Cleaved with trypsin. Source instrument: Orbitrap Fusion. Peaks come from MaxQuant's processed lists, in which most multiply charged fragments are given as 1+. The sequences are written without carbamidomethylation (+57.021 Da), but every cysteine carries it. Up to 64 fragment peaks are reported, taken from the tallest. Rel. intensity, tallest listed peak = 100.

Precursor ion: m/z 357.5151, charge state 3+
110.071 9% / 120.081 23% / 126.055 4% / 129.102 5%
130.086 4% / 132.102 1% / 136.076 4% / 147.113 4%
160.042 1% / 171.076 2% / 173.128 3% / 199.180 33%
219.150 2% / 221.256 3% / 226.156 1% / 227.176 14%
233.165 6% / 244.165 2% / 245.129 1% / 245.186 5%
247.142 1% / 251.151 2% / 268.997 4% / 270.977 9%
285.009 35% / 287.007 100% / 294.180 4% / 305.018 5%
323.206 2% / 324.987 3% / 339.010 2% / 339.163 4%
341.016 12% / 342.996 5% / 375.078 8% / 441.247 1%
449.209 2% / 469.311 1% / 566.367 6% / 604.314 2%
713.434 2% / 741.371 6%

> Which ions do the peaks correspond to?
147.113 = y1, 294.180 = y2, 441.247 = y3, 604.314 = y4, 741.371 = y5, 129.102 = y1-H2O, 130.086 = y1-NH3, 449.209 = b4-H2O, 110.071 = imm(H), 120.081 = imm(F), 136.076 = imm(Y)

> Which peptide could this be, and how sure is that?
#1 ESLHYFFK | 99%

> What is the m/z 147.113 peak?
Peak m/z 147.113 -> y1: the last residue (K), charge 1+.

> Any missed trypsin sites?
Zero missed sites.